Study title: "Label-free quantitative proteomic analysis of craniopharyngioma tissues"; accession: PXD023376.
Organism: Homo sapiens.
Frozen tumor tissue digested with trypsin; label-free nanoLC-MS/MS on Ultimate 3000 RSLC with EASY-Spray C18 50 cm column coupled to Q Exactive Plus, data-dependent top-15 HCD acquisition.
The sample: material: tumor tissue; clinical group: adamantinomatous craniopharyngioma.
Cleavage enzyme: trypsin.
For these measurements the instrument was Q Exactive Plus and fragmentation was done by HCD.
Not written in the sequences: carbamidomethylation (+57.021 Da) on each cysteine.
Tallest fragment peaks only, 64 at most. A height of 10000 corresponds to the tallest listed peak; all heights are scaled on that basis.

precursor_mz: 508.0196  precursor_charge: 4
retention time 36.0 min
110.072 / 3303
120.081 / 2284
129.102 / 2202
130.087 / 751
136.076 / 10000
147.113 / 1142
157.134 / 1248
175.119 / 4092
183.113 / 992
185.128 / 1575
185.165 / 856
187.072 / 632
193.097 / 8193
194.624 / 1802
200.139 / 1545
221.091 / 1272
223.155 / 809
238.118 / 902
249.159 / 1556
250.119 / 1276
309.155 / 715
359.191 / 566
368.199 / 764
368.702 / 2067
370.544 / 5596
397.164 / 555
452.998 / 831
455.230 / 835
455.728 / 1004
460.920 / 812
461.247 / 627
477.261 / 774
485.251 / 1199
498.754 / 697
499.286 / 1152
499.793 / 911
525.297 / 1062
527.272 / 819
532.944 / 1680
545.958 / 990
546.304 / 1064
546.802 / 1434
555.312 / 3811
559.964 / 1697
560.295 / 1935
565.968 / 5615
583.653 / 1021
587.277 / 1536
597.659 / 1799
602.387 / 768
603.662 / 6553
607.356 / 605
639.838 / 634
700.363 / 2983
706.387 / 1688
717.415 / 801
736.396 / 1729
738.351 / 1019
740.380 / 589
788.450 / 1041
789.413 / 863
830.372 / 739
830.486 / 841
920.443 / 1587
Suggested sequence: GYIVTDRDPLRPEEGRR
Assignment confidence: high
Formula: C86H141N29O28
Error: -0.4 ppm
Protein: Receptor-type tyrosine-protein phosphatase N2 (PTPRN2, Q92932)
Residues: 512-528
Annotation: y1 = 175.119, y3^2 = 194.624, y3^3 = 130.087, y9^2 = 555.312, y9^3 = 370.544, y11^3 = 460.920, y13^3 = 532.944, y14^3 = 565.968, y15^3 = 603.662, y15^4 = 452.998, b2 = 221.091, b8 = 920.443, y9-H2O^2 = 546.304, y9-NH3^2 = 546.802, a2 = 193.097, internal EG = 187.072, imm Y = 136.076